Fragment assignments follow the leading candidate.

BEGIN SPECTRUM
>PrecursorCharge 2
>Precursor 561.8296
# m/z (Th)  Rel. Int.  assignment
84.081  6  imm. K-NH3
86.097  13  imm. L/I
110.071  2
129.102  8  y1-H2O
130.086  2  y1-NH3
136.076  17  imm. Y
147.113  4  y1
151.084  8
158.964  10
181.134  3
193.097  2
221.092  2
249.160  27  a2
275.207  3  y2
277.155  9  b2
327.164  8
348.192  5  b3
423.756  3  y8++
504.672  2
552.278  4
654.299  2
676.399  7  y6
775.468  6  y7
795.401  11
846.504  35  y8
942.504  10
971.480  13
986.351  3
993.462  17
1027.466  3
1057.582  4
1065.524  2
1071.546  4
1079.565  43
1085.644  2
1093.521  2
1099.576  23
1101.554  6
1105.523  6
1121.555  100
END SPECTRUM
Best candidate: YIAVSNTVKK [0.99]
Backbone bonds with an ion: 5 of 9 | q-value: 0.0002 | Species: Candidatus Nitrosocaldus | Residues whose order the peaks leave open: Y1-I2, S5-V8

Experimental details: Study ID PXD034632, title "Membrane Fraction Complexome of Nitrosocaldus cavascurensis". The sample material stems from Candidatus Nitrosocaldus cavascurensis. Conditions of this sample: material: cell membrane fraction; medium: freshwater medium with 1 mM ammonium chloride and 1 mM pyruvate; setting: bioreactor batch culture at 68 °C, pH 7.0; extract: n-dodecyl-beta-D-maltoside solubilized membrane proteins, blue-native PAGE gel bands. The digesting enzyme was trypsin. Acquisition was done on Q Exactive HF. Peaks come from MaxQuant's processed lists, in which most multiply charged fragments are given as 1+.